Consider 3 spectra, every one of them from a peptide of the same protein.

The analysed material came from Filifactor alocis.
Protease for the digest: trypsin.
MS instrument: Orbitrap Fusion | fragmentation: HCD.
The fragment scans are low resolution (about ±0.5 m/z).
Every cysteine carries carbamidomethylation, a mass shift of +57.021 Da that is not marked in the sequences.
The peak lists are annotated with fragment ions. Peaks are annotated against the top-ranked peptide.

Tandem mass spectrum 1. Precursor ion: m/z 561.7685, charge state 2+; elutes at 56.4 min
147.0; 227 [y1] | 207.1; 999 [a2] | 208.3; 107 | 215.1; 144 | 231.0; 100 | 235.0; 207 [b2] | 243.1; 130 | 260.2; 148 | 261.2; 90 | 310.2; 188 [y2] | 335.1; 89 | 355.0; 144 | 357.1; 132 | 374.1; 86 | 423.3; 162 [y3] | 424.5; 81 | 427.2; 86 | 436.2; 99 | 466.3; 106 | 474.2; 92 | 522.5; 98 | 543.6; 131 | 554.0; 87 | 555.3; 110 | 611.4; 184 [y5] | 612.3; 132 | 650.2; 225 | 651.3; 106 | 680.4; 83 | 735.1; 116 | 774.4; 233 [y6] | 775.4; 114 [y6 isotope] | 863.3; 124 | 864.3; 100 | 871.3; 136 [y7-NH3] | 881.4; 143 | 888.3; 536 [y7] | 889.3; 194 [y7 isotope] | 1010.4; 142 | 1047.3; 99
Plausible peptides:
  AYNYGMLYK, probability 0.99

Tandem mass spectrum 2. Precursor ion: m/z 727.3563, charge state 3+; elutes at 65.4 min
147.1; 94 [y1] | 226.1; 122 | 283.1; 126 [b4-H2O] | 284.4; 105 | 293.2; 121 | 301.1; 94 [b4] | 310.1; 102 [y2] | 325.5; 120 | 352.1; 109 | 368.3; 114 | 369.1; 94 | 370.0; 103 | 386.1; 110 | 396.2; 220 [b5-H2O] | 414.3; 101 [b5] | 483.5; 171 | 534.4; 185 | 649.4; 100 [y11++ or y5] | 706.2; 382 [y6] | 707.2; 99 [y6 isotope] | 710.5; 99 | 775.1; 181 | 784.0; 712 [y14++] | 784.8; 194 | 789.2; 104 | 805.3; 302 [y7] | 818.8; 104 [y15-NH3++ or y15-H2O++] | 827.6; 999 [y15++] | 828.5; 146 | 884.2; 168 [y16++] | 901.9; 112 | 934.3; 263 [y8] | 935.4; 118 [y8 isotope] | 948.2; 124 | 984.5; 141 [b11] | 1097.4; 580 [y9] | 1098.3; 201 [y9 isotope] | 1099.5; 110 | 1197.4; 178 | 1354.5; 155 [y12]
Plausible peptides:
  AGATLISPDGTVYEVGDSHYK, probability 0.99

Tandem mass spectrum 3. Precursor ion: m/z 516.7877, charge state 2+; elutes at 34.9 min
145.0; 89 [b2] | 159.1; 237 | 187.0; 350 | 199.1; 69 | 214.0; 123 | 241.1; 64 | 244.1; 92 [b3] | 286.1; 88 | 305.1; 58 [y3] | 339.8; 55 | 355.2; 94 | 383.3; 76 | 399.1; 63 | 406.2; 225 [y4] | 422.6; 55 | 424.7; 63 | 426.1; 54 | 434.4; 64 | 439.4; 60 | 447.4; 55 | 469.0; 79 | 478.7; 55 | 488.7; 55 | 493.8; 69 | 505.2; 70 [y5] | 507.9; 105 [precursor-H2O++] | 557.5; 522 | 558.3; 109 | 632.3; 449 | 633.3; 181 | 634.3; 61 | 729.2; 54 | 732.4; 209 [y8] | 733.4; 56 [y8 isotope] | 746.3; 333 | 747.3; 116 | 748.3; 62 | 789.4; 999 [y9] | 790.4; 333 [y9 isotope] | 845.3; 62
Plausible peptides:
  SGVGGGIVTASK, probability 0.99

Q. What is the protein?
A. Glutaminase (glsA, D6GQT8).

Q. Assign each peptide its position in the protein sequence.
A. AYNYGMLYK (10-18), AGATLISPDGTVYEVGDSHYK (38-58), SGVGGGIVTASK (260-271).

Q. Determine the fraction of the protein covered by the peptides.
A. Covered: 42 of 308 residues = 14%.